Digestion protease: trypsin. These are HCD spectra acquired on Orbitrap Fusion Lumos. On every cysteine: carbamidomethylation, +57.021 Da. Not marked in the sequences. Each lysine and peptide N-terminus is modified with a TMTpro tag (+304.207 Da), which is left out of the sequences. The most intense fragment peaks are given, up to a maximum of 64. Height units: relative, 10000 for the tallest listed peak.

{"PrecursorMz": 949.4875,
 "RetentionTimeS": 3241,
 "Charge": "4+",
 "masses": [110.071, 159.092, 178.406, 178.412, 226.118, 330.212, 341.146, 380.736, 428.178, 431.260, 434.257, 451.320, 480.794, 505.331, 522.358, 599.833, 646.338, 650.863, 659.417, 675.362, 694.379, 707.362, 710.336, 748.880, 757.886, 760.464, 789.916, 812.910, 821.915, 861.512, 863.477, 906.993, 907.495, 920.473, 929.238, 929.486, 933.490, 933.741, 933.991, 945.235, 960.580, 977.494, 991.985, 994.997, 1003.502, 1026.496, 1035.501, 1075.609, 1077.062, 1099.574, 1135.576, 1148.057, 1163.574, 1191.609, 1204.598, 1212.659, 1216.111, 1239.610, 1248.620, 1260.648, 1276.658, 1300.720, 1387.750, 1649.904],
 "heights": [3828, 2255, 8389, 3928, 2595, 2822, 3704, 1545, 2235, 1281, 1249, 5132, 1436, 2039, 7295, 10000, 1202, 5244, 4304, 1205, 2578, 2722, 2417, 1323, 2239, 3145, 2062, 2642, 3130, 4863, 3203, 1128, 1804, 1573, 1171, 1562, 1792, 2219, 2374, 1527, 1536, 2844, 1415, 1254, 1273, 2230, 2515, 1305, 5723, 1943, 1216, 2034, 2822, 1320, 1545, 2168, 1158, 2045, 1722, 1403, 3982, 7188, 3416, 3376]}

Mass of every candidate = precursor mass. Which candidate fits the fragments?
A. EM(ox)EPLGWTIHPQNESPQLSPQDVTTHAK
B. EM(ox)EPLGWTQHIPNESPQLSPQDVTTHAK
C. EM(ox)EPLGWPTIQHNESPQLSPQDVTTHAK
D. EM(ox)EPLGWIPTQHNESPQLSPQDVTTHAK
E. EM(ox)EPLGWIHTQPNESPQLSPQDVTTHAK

(E)

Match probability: 99%
Marked peaks: 110.071: imm H, 159.092: imm W, 226.118: QP internal, 330.212: y(3)(2+), 341.146: PNE internal, 380.736: y(4)(2+), 428.178: PNES internal, 431.260: y(5)(2+), 434.257: b(1), 451.320: y(1), 480.794: y(6)(2+), 505.331: y(2)-17, 522.358: y(2), 646.338: b(3)-64, 650.863: y(9)(2+), 659.417: y(3), 694.379: y(10)(2+), 707.362: b(9)(2+), 710.336: b(3), 748.880: b(10)-18(2+), 757.886: b(10)(2+), 760.464: y(4), 812.910: b(11)-18(2+), 821.915: b(11)(2+), 861.512: y(5), 863.477: y(13)(2+), 906.993: y(14)(2+), 907.495: y(14)(2+) isotope, 920.473: b(5), 933.490: parent-64(4+), 933.741: parent-64(4+) isotope, 933.991: parent-64(4+) 2nd isotope, 945.235: parent-17(4+), 960.580: y(6), 977.494: b(6), 991.985: b(14)(2+), 1026.496: b(15)-18(2+), 1035.501: b(15)(2+), 1075.609: y(7), 1077.062: y(17)(2+), 1099.574: b(7)-64, 1135.576: a(7), 1148.057: b(17)(2+), 1163.574: b(7), 1191.609: y(19)(2+), 1204.598: b(18)(2+), 1212.659: b(8)-64, 1239.610: b(19)-17(2+), 1276.658: b(8), 1300.720: y(9), 1387.750: y(10)